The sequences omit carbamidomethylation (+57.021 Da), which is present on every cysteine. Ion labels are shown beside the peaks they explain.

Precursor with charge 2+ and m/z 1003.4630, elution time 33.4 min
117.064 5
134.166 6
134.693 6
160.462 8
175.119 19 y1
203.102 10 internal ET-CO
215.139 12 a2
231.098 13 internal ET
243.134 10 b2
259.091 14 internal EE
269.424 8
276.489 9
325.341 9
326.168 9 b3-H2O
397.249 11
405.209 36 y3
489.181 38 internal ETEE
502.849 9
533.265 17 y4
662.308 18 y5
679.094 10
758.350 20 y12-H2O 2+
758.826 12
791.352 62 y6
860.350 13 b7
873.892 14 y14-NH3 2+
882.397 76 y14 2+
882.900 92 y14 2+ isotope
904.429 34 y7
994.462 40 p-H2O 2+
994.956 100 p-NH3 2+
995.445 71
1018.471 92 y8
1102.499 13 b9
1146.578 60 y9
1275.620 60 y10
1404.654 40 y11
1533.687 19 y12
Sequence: LETEEEEKNLEEQTER
Confidence: 0.99
Formula: C81H132N22O37 | Calculated mass: 2004.9124 Da | Source protein: G protein-activated inward rectifier potassium channel 2 (KCNJ6, P48051) | Protein positions: 395-410 | Protein's organism: Homo sapiens | Measured neutral mass: 2004.911 Da

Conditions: Sample organism: Homo sapiens. Fragmented using HCD.